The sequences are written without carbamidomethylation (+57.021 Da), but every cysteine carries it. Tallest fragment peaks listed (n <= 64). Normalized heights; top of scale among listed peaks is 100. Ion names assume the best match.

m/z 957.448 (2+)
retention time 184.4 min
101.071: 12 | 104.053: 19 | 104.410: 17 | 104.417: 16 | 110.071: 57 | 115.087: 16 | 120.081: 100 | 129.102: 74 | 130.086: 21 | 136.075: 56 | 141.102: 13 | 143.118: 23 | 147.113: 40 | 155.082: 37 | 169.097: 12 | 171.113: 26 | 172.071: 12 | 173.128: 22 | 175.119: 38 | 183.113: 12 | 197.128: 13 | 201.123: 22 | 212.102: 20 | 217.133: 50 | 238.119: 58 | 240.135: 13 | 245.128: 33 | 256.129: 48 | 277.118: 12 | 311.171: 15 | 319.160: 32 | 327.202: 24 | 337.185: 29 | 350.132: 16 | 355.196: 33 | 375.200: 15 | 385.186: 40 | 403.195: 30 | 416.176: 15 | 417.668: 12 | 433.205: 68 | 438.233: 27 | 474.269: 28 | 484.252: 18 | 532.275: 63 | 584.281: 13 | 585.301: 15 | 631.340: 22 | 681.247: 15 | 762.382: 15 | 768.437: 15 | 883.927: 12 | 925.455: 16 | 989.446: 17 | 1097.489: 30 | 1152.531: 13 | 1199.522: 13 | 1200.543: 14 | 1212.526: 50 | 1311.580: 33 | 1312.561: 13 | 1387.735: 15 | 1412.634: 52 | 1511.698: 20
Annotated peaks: 104.053 -> Imm-M; 120.081 -> Imm-F; 129.102 -> y1-18; 130.086 -> y1-17; 136.075 -> Imm-Y; 147.113 -> y1; 155.082 -> int. PG; 172.071 -> int. NG; 173.128 -> int. TV-28; 183.113 -> int. TV-18; 201.123 -> int. TV; 217.133 -> a2; 238.119 -> int. PGT-18; 245.128 -> b2; 256.129 -> int. PGT; 319.160 -> y3; 355.196 -> int. PGTV; 375.200 -> a4; 385.186 -> b4-18; 403.195 -> b4; 416.176 -> y4-17; 433.205 -> y4; 484.252 -> b5-18; 532.275 -> y5; 585.301 -> b6-18; 631.340 -> y6; 762.382 -> y7; 883.927 -> y17^2; 925.455 -> y8; 989.446 -> b10; 1097.489 -> y10; 1152.531 -> b11; 1212.526 -> y11; 1311.580 -> y12; 1412.634 -> y13; 1511.698 -> y14
Suggested sequence: FPGTVTVDGDYMVVNGDK - 0.99
PTMs: none
Theoretical neutral mass: 1912.8877 Da
From protein: Glyceraldehyde-3-phosphate dehydrogenase (gap, A0ABR4R983)
Protein's organism: Bordetella bronchiseptica

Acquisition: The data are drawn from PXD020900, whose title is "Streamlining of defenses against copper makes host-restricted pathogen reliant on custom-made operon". Sample from Bordetella bronchiseptica. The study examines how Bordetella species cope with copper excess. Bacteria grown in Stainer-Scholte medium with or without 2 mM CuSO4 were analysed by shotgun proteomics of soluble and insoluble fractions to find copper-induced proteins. Sample conditions: material: cells; medium: Stainer-Scholte medium. The peptides result from digestion with trypsin. Measurements were performed with Q Exactive as the instrument.